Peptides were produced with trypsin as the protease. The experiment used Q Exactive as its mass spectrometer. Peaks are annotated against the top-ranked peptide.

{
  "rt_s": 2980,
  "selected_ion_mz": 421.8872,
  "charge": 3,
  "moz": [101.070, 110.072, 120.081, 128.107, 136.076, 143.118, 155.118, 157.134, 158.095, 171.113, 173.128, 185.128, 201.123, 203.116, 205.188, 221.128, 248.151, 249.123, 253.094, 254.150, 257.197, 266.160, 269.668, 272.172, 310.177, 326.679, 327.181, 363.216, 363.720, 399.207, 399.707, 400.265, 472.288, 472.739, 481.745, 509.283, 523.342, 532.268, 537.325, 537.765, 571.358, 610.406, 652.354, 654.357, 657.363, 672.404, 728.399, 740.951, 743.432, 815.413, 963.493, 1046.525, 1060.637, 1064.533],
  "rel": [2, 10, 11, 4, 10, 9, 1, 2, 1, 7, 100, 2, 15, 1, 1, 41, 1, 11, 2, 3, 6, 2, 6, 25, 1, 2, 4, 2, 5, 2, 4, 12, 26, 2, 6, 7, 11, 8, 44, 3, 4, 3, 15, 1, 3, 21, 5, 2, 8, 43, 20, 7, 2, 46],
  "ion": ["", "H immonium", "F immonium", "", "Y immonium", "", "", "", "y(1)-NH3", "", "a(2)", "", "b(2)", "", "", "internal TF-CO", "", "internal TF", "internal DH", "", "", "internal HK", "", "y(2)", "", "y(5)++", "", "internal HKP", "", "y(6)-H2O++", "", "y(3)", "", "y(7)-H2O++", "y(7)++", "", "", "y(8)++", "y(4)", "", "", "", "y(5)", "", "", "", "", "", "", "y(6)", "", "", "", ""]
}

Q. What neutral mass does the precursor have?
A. From (m/z − 1.00728) × 3 we get 1262.640 Da.

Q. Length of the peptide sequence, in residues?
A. Residues: 10.

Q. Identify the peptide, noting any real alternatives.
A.
1. SLTFYDHKPR [0.99]